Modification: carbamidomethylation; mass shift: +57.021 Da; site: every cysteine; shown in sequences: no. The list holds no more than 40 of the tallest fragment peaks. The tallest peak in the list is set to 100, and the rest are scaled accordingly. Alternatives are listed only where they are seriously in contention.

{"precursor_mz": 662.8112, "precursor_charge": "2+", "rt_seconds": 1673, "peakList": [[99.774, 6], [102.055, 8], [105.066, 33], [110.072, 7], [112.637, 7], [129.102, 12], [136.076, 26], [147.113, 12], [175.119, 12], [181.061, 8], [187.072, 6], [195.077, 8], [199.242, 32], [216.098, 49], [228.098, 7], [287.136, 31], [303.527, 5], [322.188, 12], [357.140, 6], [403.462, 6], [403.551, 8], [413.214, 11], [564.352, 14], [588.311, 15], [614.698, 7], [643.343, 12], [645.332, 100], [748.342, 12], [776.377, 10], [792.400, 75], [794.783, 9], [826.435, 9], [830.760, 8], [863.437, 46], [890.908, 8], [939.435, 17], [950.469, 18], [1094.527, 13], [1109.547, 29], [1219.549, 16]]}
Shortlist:
1. ETGSSAFGGTPSAR (99%)
Chemical formula: C54H85N17O22; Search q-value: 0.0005
Interpreted peaks: 645.332 y7; 792.400 y8; 216.098 internal-GGT; 863.437 y9; 950.469 y10; 588.311 y6; 1094.527 y12; 175.119 y1; 413.214 y4-NH3; 102.055 a1; 357.140 b4-H2O

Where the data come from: Material from Schistosoma mansoni was analysed. Recorded for this sample: material: esophageal fragment; time: adult, 45 days after mouse infection. Enzymatic digestion was performed using trypsin.